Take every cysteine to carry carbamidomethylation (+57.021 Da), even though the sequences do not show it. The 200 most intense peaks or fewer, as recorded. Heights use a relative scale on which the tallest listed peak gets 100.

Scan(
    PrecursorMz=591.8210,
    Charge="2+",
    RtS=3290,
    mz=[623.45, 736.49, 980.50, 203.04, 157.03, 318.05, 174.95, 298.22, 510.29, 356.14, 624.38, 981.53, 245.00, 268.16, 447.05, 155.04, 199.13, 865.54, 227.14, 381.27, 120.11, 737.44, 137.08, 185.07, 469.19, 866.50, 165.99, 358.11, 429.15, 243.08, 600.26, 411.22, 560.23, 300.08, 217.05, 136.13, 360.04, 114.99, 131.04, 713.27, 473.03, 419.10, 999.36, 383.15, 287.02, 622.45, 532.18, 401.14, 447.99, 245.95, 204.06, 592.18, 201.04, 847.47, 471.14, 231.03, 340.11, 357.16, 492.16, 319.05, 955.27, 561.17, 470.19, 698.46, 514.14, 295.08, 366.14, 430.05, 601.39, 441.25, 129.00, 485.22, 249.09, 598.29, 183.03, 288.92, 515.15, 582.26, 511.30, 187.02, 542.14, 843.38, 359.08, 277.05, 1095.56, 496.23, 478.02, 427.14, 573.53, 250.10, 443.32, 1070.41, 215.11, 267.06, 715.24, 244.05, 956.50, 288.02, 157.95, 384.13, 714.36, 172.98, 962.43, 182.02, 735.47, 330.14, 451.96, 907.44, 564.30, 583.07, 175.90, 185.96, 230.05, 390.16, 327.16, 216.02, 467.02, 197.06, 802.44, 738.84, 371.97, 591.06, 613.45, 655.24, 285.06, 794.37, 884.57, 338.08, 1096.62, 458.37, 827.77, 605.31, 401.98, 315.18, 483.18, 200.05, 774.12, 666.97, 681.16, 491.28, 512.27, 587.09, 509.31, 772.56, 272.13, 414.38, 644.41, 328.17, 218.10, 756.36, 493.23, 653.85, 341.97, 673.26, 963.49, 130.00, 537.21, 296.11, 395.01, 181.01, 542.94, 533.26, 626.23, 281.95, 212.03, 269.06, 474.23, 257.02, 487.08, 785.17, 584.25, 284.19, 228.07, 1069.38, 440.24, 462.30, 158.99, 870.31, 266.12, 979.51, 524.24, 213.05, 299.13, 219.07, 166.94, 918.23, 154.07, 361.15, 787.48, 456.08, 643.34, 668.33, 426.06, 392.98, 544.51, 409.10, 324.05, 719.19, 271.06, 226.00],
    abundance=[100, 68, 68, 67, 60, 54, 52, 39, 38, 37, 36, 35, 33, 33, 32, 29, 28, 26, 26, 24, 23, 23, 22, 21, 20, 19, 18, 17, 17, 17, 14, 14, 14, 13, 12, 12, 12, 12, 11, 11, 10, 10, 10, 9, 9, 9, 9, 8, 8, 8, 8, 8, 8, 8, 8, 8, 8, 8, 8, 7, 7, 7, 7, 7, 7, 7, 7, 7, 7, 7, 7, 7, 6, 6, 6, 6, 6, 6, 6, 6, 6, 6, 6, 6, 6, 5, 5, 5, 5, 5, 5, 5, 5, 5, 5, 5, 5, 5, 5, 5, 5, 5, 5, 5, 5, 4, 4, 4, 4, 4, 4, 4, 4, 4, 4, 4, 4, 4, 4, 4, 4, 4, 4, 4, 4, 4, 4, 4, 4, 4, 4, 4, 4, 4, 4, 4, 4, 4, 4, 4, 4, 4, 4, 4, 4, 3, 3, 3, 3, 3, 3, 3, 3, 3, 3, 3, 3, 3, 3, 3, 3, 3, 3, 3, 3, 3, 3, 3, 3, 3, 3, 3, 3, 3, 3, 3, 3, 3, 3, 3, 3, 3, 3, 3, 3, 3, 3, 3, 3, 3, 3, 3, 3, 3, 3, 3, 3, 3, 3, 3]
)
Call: SDDEIIEIIK(+8)
Est. probability: 0.99
Lower-ranked matches: none
Monoisotopic mass: 1181.6271 Da | Precursor mass error: +0.3 ppm | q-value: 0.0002 | Protein's organism: Saccharomyces cerevisiae | Measured neutral mass: 1181.627 Da | Order taken from the database: none
Explained peaks:
y1-H2O+ 137.08
y1+ 155.04
a2+ 174.95
b2-H2O+ 185.07
b2+ 203.04
y2+ 268.16
b3-H2O+ 300.08
b3+ 318.05
y3+ 381.27
a4+ 419.10
b4-H2O+ 429.15
b4-H2O+ M+1 430.05
b4+ 447.05
b4+ M+1 447.99
y4+ 510.29
y4+ M+1 511.30
a5+ 532.18
b5-H2O+ 542.14
b5+ 560.23
b5+ M+1 561.17
y5+ 623.45
y5+ M+1 624.38
b6-H2O+ 655.24
b6+ 673.26
y6+ 736.49
y6+ M+1 737.44
y7-H2O+ 847.47
y7+ 865.54
y8+ 980.50
y8+ M+1 981.53
y9+ 1095.56
y9+ M+1 1096.62

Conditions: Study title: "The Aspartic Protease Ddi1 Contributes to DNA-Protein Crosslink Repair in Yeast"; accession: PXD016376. Sampled organism(s): Saccharomyces cerevisiae. Sample details: material: chromatin fraction. Enzymatic digestion was performed using trypsin. Acquired on Orbitrap Fusion with HCD. The fragment scans are low resolution (about ±0.5 m/z).